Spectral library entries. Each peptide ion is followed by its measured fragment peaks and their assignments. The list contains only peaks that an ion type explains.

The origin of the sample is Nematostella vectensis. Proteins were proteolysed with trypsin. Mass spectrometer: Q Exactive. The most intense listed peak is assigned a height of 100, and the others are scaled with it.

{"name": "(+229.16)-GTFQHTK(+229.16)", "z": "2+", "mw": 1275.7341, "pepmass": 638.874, "mzs": [110.07, 230.17, 287.19, 360.24, 376.27, 388.24, 477.32, 507.31, 535.31, 596.36, 614.38, 635.37, 663.36, 742.44, 772.42, 800.42, 873.47, 889.51, 901.47], "intensities": [8, 100, 9, 6, 29, 10, 25, 8, 11, 5, 21, 7, 28, 5, 7, 15, 3, 6, 9], "assignment": ["H immonium", "intact tag", "b1", "a2", "y1", "b2", "y2", "a3", "b3", "y3-H2O", "y3", "a4", "b4", "y4", "a5", "b5", "a6", "y5", "b6"]}
Est. probability: 0.99

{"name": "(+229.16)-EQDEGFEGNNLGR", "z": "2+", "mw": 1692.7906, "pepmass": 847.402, "mzs": [102.05, 112.09, 120.08, 157.11, 158.09, 175.12, 200.14, 215.11, 228.13, 230.17, 232.14, 286.11, 328.20, 331.22, 345.22, 359.21, 442.24, 487.27, 556.28, 573.31, 602.30, 613.30, 630.33, 759.37, 788.36, 906.44, 907.43, 935.43, 963.46, 1036.48, 1064.47, 1074.49, 1092.50, 1121.49, 1207.53, 1235.53, 1317.58, 1335.59, 1349.57], "intensities": [5, 13, 24, 6, 16, 56, 5, 9, 4, 80, 12, 5, 6, 35, 12, 58, 10, 24, 8, 4, 100, 5, 54, 11, 33, 8, 16, 35, 49, 8, 43, 14, 87, 16, 25, 17, 7, 28, 20], "assignment": ["E immonium", "R-NH3 immonium", "F immonium", "y1-H2O", "y1-NH3", "y1", "int NL-CO", "y2-NH3", "int NL", "intact tag", "y2", "int GNN", "y3-NH3", "a1", "y3", "b1", "y4-NH3", "b2", "y5-NH3", "y5", "b3", "y6-NH3", "y6", "y7", "b5", "y8", "a6", "b6", "y9", "a7", "b7", "y10-H2O", "y10", "b8", "y11", "b9", "y12-H2O", "y12", "b10"]}
Est. probability: 0.99

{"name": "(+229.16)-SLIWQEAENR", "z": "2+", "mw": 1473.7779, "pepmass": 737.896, "mzs": [101.07, 102.06, 112.09, 158.09, 175.12, 201.09, 230.17, 258.11, 272.13, 289.16, 289.21, 315.14, 317.20, 402.29, 412.27, 430.29, 444.19, 472.21, 489.24, 515.37, 543.37, 618.28, 701.45, 729.31, 729.45, 746.34, 829.51, 857.51, 915.39, 932.42, 958.55, 986.55, 1045.50, 1057.59, 1158.59, 1186.63], "intensities": [8, 9, 15, 14, 60, 7, 100, 7, 33, 75, 17, 10, 56, 21, 6, 72, 6, 5, 36, 15, 87, 10, 8, 5, 33, 13, 6, 27, 6, 50, 5, 30, 30, 17, 21, 17], "assignment": ["Q immonium", "E immonium", "R-NH3 immonium", "y1-NH3", "y1", "int EA", "intact tag", "int QE", "y2-NH3", "y2", "a1", "int WQ", "b1", "a2", "b2-H2O", "b2", "int WQE", "y4-NH3", "y4", "a3", "b3", "y5", "a4", "y6-NH3", "b4", "y6", "a5", "b5", "y7-NH3", "y7", "a6", "b6", "y8", "b7", "y9", "b8"]}
Est. probability: 0.99

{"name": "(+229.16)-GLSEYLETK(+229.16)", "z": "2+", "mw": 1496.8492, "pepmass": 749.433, "mzs": [102.06, 136.08, 230.17, 287.19, 372.28, 376.27, 400.27, 459.31, 477.32, 487.31, 588.35, 598.34, 606.36, 616.35, 719.45, 751.42, 779.41, 864.50, 882.51, 892.49, 993.54, 1011.55, 1021.54, 1098.58, 1122.59, 1211.67], "intensities": [4, 15, 100, 21, 18, 38, 20, 6, 33, 15, 13, 2, 18, 32, 16, 8, 34, 5, 18, 25, 7, 6, 27, 15, 11, 6], "assignment": ["E immonium", "Y immonium", "intact tag", "b1", "a2", "y1", "b2", "a3", "y2", "b3", "y3-H2O", "b4-H2O", "y3", "b4", "y4", "a5", "b5", "y5-H2O", "y5", "b6", "y6-H2O", "y6", "b7", "y7", "b8", "y8"]}
Est. probability: 0.99

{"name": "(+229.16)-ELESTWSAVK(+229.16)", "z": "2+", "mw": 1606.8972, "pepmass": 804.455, "mzs": [159.09, 230.17, 331.22, 359.21, 376.27, 444.30, 472.30, 475.34, 546.38, 601.34, 633.41, 688.37, 761.42, 771.41, 789.41, 819.49, 920.54, 947.50, 957.48, 975.50, 1007.57, 1044.52, 1062.53, 1115.55, 1119.58, 1133.56, 1136.61, 1232.63, 1249.69], "intensities": [6, 100, 16, 48, 74, 8, 21, 21, 20, 33, 29, 15, 7, 11, 20, 17, 10, 7, 6, 11, 21, 7, 18, 12, 9, 14, 13, 17, 15], "assignment": ["W immonium", "intact tag", "a1", "b1", "y1", "a2", "b2", "y2", "y3", "b3", "y4", "b4", "a5", "b5-H2O", "b5", "y5", "y6", "a6", "b6-H2O", "b6", "y7", "b7-H2O", "b7", "b8-H2O", "y8-NH3", "b8", "y8", "b9", "y9"]}
Est. probability: 0.99

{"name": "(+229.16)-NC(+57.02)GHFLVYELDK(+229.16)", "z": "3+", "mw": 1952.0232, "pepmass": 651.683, "mzs": [110.07, 120.08, 136.08, 230.17, 233.16, 261.16, 265.12, 293.11, 376.27, 491.30, 504.24, 561.26, 604.38, 670.33, 698.32, 715.41, 733.43, 817.39, 845.39, 896.49, 930.48, 958.47, 995.56, 1029.55, 1057.54, 1108.64], "intensities": [15, 24, 6, 12, 2, 2, 2, 2, 25, 13, 2, 12, 14, 50, 100, 2, 12, 23, 59, 18, 8, 27, 7, 3, 7, 2], "assignment": ["H immonium", "F immonium", "Y immonium", "intact tag", "int FL-CO", "int FL", "int YE-CO", "int YE", "y1", "y2", "b2", "b3", "y3", "a4", "b4", "y4-H2O", "y4", "a5", "b5", "y5", "a6", "b6", "y6", "a7", "b7", "y7"]}
Est. probability: 0.99